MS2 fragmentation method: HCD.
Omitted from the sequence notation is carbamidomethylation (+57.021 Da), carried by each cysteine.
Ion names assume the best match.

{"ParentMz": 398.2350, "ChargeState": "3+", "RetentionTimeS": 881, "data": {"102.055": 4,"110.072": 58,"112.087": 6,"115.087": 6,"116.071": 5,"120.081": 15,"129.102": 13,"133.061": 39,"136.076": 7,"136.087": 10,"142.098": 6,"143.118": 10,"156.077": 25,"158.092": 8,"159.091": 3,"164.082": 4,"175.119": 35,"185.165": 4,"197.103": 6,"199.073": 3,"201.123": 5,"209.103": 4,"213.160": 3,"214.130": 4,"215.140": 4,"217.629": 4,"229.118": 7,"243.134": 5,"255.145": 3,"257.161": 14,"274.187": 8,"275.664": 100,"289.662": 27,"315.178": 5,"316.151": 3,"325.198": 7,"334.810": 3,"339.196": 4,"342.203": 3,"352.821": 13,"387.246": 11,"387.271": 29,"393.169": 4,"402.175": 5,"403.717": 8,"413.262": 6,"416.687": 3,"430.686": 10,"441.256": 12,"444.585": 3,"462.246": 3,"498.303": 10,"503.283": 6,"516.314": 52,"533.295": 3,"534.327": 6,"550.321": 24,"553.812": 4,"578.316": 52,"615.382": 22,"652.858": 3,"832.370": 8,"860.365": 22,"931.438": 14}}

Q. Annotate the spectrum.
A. y1 +R = 175.12, y2 +V = 274.19, y3 +I = 387.27, y4 +E = 516.31, y5 +V = 615.38, b5 = 441.26, b6 +H = 578.32, b6++ = 289.66, b7++ +V = 339.20, b8++ +E = 403.72, y1-NH3 = 158.09, y2-NH3 = 257.16, y4-H2O = 498.30, y9-NH3++ = 503.28, a2 = 143.12, a5 = 413.26, a6 = 550.32, int. IV-CO = 185.17, int. VE-CO = 201.12, int. IV = 213.16, int. RG = 214.13, int. EI-CO = 215.14, int. VE = 229.12, int. EI = 243.13, int. VEI = 342.20, imm E = 102.06, imm H = 110.07, imm R-NH3 = 112.09

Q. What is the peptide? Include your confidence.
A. AVRGGHVEIVR, probability 0.99